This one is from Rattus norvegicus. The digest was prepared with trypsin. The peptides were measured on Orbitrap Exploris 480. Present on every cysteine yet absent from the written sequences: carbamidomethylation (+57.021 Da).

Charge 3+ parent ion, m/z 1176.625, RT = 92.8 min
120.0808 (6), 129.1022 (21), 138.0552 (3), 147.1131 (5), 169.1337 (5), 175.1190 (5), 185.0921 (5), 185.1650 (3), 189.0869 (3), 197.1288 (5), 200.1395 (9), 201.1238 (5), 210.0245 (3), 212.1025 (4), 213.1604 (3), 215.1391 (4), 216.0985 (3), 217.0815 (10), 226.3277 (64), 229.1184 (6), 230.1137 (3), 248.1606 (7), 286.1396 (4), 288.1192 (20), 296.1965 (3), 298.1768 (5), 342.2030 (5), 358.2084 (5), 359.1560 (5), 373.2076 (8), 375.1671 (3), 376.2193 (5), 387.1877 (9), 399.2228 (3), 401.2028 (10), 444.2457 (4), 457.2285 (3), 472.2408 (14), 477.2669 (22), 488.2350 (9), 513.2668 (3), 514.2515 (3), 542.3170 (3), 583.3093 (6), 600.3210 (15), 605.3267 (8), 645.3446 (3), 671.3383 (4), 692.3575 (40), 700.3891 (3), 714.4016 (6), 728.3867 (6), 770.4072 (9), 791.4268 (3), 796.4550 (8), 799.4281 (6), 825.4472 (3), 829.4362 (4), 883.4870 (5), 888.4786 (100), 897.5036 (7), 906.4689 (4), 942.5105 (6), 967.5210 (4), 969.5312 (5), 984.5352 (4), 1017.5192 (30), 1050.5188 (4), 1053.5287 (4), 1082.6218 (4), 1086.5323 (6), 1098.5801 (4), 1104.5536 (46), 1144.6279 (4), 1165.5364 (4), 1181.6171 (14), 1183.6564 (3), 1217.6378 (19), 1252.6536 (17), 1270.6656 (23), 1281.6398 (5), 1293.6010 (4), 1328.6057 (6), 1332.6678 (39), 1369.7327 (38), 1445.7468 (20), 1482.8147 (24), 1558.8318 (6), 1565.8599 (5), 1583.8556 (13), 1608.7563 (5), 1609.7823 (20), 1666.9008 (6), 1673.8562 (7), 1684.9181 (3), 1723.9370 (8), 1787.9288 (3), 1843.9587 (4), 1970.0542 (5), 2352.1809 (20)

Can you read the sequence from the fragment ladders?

The neutral mass is 3526.853 Da for the 3+ precursor at m/z 1176.625.

From a start of water plus a proton (19.018), the y ions read from the C-terminal end:
y1 147.1131: +128.0953 = K
y2 248.1606: +101.0475 = T
y3 376.2193: +128.0587 = Q
y4 477.2669: +101.0476 = T
y5 605.3267: +128.0598 = Q
y6 692.3575: +87.0308 = S
y7 791.4268: +99.0693 = V
y8 888.4786: +97.0518 = P
y9 1017.5192: +129.0406 = E
y10 1104.5536: +87.0344 = S
y11 1217.6378: +113.0842 = L/I
y12 1332.6678: +115.0300 = D
y13 1445.7468: +113.0790 = L/I
y14 1558.8318: +113.0850 = L/I
y15 1673.8562: +115.0244 = D
y17 1843.9587: +170.1025 = a gap, perhaps A + V, or G + L/I
From: last y ion; to: whole peptide (MH+); difference: 1683.90 = a gap of unknown composition

b series, N-terminal end first, starting from the mass of a proton (1.007):
b2 217.0815: +216.0742 = a gap, perhaps D + T, or E + S
b3 288.1192: +71.0377 = A
b4 401.2028: +113.0836 = L/I
b5 472.2408: +71.0380 = A
b? 796.4550: +324.2142 = a gap of unknown composition
b? 897.5036: +101.0486 = T
b? 984.5352: +87.0316 = S
b? 1098.5801: +114.0449 = N
b? 1270.6656: +172.0855 = a gap, perhaps A + T
b? 1369.7327: +99.0671 = V
b? 1482.8147: +113.0820 = L/I
b? 1583.8556: +101.0409 = T
b? 1684.9181: +101.0625 = T
b? 1970.0542: +285.1361 = a gap, perhaps E + R, or V + W

Reading, N- to C-terminus: [216.0742 Da]ALA[324.2142 Da]TSN[172.0855 Da]VLTT[170.1025 Da]DLLDLSEPVSQTQTK (unresolved stretches are given as masses). L stands for leucine or isoleucine, which have the same mass.

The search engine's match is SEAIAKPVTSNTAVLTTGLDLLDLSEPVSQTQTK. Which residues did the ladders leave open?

216.0742: SE, 216.075 by calculation
324.2142: KPV, 324.216 by calculation
172.0855: TA, 172.085 by calculation
170.1025: GL, 170.106 by calculation
Its calculated mass is 3526.862 Da, and the precursor gives 3526.853.

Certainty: firm, 99%
Identified fragments: 147.1131 -> y1 +K | 248.1606 -> y2 +T | 376.2193 -> y3 +Q | 477.2669 -> y4 +T | 605.3267 -> y5 +Q | 692.3575 -> y6 +S | 791.4268 -> y7 +V | 888.4786 -> y8 +P | 1017.5192 -> y9 +E | 1104.5536 -> y10 +S | 1217.6378 -> y11 +L | 1332.6678 -> y12 +D | 1445.7468 -> y13 +L | 1558.8318 -> y14 +L | 1673.8562 -> y15 +D | 1843.9587 -> y17 +GL | 217.0815 -> b2 +SE | 288.1192 -> b3 +A | 401.2028 -> b4 +I | 472.2408 -> b5 +A | 796.4550 -> b8 +KPV | 897.5036 -> b9 +T | 984.5352 -> b10 +S | 1098.5801 -> b11 +N | 600.3210 -> b12^2 +T | 1270.6656 -> b13 +A | 1369.7327 -> b14 +V | 1482.8147 -> b15 +L | 1583.8556 -> b16 +T | 1684.9181 -> b17 +T | 1970.0542 -> b20 +GLD | 129.1022 -> y1-H2O | 358.2084 -> y3-H2O | 583.3093 -> b6-NH3 | 1181.6171 -> b12-H2O | 1252.6536 -> b13-H2O | 1565.8599 -> b16-H2O | 1666.9008 -> b17-H2O | 1723.9370 -> b18-H2O | 189.0869 -> a2 | 373.2076 -> a4 | 444.2457 -> a5 | 169.1337 -> int(PV-CO) | 185.1650 -> int(VL-CO) | 197.1288 -> int(PV) | 200.1395 -> int(AK) | 201.1238 -> int(VT) | 212.1025 -> int(QT-H2O) | 213.1604 -> int(VL) | 215.1391 -> int(LT) | 216.0985 -> int(NT) | 229.1184 -> int(LD) | 230.1137 -> int(QT) | 286.1396 -> int(GLD) | 298.1768 -> int(PVT) | 342.2030 -> int(LDL) | 387.1877 -> int(TGLD) | 399.2228 -> int(GLDL) | 457.2285 -> int(DLLD) | 513.2668 -> int(PVSQT)